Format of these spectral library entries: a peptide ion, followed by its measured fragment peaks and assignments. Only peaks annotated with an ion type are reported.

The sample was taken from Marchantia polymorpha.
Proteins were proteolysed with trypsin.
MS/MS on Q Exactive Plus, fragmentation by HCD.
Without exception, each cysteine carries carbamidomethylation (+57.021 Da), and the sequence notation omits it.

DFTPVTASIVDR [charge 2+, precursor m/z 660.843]
120.079 5 immonium F
169.133 30 PV-CO internal
171.112 4 TP-CO internal
175.118 15 y1
181.096 4 TP-H2O internal
197.128 20 PV internal
199.107 4 TP internal
235.107 60 a2
249.121 2 FT internal
263.102 46 b2
280.165 7 TPV-H2O internal
290.142 2 y2
298.176 10 TPV internal
336.151 2 a3
346.139 4 b3-H2O
364.149 15 b3
381.211 2 y7++
389.213 5 y3
399.221 2 TPVT internal
456.245 2 PVTAS internal
470.266 10 y9-H2O++
479.271 42 y9++
502.298 4 y4
520.790 15 y10-H2O++
529.793 11 y10++
589.328 16 y5
651.837 4 prec-H2O++
743.403 2 y7-H2O
761.413 70 y7
860.482 18 y8
940.507 2 y9-NH3
957.533 100 y9
1058.582 7 y10
How sure: 0.99

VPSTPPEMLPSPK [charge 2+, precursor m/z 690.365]
102.055 4 immonium E
129.102 12 y1-H2O
130.086 4 y1-NH3
147.112 6 y1
157.096 5 PS-CO internal
167.081 7 PS-H2O internal
169.133 22 a2
171.113 4 TP-CO internal
181.097 3 TP-H2O internal
185.091 11 PS internal
197.128 21 b2
199.107 5 TP internal
226.155 3 y2-H2O
244.164 13 y2
266.149 5 b3-H2O
268.129 24 PST-H2O internal
284.159 6 b3
286.139 16 PST internal
357.213 7 a4
367.197 18 b4-H2O
385.207 14 b4
410.238 4 y4-H2O
428.250 18 y4
449.740 9 y8++
498.264 83 y9++
539.783 24 y10-H2O++
541.331 4 y5
548.786 6 y10++
568.281 9 PPEML internal
640.830 25 y12++
681.356 3 prec-H2O++
801.410 4 y7
898.467 31 y8
995.521 100 y9
1096.560 13 y10
1183.599 30 y11
How sure: 0.99

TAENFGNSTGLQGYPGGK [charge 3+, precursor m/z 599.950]
101.071 15 immonium Q
120.081 10 immonium F
129.102 10 y1-H2O
136.075 43 immonium Y
143.118 14 GL-CO internal
145.097 30 a2
147.112 8 y1
171.112 8 GL internal
173.092 30 b2
201.086 5 AE internal
204.134 7 y2
244.092 6 EN internal
261.155 10 y3
340.197 9 y4-H2O
358.207 100 y4
416.176 6 b4
521.273 8 y5
563.243 7 b5
578.292 55 y6
689.324 30 y7-NH3
706.350 25 y7
876.454 17 y9
962.381 6 b10-NH3
How sure: 0.99

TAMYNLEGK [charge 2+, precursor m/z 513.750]
102.055 6 immonium E
104.053 36 immonium M
129.102 16 y1-H2O
130.086 7 y1-NH3
136.075 17 immonium Y
145.097 100 a2
147.112 14 y1
155.082 4 b2-H2O
173.092 70 b2
200.138 4 NL-CO internal
204.134 22 y2
228.134 7 NL internal
267.115 11 MY-CO internal
278.113 9 YN internal
295.110 4 MY internal
304.131 5 b3
315.164 9 y3-H2O
333.176 14 y3
357.177 6 NLE internal
391.199 5 YNL internal
409.154 11 MYN internal
446.261 15 y4
505.236 5 prec-NH3++
560.303 23 y5
723.366 48 y6
854.405 64 y7
925.444 12 y8
How sure: 0.99